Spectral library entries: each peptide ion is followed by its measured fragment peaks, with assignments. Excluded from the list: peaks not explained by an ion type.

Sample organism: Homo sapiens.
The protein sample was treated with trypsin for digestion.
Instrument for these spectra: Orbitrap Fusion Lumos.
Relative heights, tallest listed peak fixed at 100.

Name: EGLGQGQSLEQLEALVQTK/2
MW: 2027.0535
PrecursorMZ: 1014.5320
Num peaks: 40
169.0602 21 b(2)-H2O
186.0872 30 int(GQ)
187.0703 20 b(2)
228.1353 12 int(VQ)
243.1080 12 int(GQG)
248.1599 50 y(2)
282.1442 32 b(3)-H2O
300.1553 17 b(3)
311.1702 11 int(QSL-H2O)
329.1823 11 int(QSL)
339.1655 35 b(4)-H2O
356.1917 43 int(GLGQ)
358.2076 52 y(3)-H2O
359.1932 65 y(3)-NH3
376.2185 88 y(3)
467.2249 53 b(5)-H2O
468.2119 22 b(5)-NH3
475.2868 100 y(4)
485.2353 21 b(5)
524.2468 33 b(6)-H2O
588.3704 59 y(5)
652.3062 22 b(7)-H2O
659.4091 68 y(6)
739.3356 23 b(8)-H2O
788.4492 79 y(7)
852.4099 14 b(9)-H2O
870.4355 22 b(9)
901.5383 42 y(8)
981.4626 13 b(10)-H2O
1012.5772 17 y(9)-NH3
1029.5896 53 y(9)
1158.6317 91 y(10)
1271.7209 45 y(11)
1341.7211 12 y(12)-NH3
1358.7468 95 y(12)
1469.7750 11 y(13)-NH3
1486.8114 26 y(13)
1526.8168 14 y(14)-NH3
1527.8094 15 y(14)-NH3 isotope
1543.8302 90 y(14)
Assignment confidence: firm